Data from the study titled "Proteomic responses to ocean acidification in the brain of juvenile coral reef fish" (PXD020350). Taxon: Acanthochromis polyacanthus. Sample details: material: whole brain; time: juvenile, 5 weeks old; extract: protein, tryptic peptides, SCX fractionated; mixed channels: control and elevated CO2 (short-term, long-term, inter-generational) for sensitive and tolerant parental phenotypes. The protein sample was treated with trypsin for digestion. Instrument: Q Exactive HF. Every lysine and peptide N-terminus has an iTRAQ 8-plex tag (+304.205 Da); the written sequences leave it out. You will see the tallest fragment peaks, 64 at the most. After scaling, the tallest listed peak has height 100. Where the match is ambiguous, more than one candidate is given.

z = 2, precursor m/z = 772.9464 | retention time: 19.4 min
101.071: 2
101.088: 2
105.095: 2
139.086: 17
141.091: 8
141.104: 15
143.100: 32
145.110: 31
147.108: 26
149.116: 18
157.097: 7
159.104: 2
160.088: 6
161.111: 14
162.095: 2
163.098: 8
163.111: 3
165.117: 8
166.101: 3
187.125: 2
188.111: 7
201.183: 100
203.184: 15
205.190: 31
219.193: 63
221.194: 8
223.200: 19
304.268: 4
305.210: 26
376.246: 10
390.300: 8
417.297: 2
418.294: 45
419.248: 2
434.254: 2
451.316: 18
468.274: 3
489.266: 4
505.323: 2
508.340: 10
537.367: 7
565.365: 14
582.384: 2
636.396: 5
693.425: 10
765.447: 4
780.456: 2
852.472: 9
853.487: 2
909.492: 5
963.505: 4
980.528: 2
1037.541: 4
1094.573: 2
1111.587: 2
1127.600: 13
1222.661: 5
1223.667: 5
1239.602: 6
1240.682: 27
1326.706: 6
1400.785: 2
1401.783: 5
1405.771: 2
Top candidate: LFQSEQGK (near certain)
Formula: C55[13C]14H113N17[15N]2O20
Precursor mass error: -2.4 ppm
Bond coverage: 7 of 7
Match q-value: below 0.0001
Source protein: Serotransferrin (A0A3Q1FJK2)
Neutral mass: 1543.878 Da
Order not shown by the fragments: none
Fragment assignments:
* 101.071 = Q immonium
* 305.210 = intact tag
* 390.300 = a1
* 418.294 = b1
* 451.316 = y1
* 508.340 = y2
* 537.367 = a2
* 565.365 = b2
* 636.396 = y3
* 693.425 = b3
* 765.447 = y4
* 780.456 = b4
* 852.472 = y5
* 909.492 = b5
* 963.505 = y6-NH3
* 980.528 = y6
* 1037.541 = b6
* 1094.573 = b7
* 1127.600 = y7